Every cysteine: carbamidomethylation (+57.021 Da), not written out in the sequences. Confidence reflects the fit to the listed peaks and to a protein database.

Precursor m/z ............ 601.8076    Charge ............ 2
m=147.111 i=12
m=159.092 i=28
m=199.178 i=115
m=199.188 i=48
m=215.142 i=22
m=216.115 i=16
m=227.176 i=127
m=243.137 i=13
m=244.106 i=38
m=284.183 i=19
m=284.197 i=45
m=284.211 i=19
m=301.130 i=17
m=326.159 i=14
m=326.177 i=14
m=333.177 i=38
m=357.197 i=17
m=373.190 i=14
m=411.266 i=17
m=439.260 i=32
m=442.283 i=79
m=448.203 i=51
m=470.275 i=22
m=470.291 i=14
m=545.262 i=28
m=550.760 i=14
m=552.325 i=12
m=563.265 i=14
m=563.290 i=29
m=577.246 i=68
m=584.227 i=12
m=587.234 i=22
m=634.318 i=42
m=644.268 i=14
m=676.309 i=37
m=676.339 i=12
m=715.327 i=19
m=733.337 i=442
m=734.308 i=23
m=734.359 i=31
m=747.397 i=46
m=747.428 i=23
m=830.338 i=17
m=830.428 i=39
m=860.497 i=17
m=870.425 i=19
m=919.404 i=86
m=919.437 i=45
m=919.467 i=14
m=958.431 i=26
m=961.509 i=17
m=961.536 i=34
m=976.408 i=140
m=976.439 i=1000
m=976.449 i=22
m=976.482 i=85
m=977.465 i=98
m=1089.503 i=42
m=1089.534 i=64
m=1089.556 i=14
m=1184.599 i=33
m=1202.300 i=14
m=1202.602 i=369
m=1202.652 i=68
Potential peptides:
#1 LLGWGVEDGEK, high
PTMs: none | Formula: C54H83N13O18 | Monoisotopic mass: 1201.5979 Da | Backbone bonds with an ion: 9 of 10 | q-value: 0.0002 | Protein match: Cathepsin B-like cysteine proteinase (D915_008045, A0A2H1C281) | Position in protein: 289-299 | Protein's organism: Fasciola hepatica | Residues whose order the peaks leave open: G9-E10
Identified fragments: 147.111 [y1], 159.092 [W immonium], 199.178 [a2], 216.115 [int. GW-28], 227.176 [b2], 244.106 [int. GW], 284.197 [b3], 301.130 [int. GWG], 333.177 [y3], 442.283 [a4], 448.203 [y4], 470.275 [b4], 545.262 [y10^2+], 577.246 [y5], 676.309 [y6], 715.327 [y7-18], 733.337 [y7], 870.425 [b8], 919.404 [y8], 958.431 [y9-18], 976.439 [y9], 1089.534 [y10], 1202.602 [precursor]

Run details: Taxon: Fasciola hepatica. The study characterises the protein cargo of extracellular vesicles released in vitro by adult Fasciola hepatica and isolated by a gravity flow dialysis method, comparing it with vesicles from differential centrifugation, and tests their immunomodulatory effects on murine dendritic cells. The deposited data are a shotgun proteomics identification of the gravity-flow vesicles. Experimental condition: material: extracellular vesicles from excretory-secretory products; time: adult stage, 5 h culture; extract: gravity flow dialysis isolation. Proteins were digested with trypsin.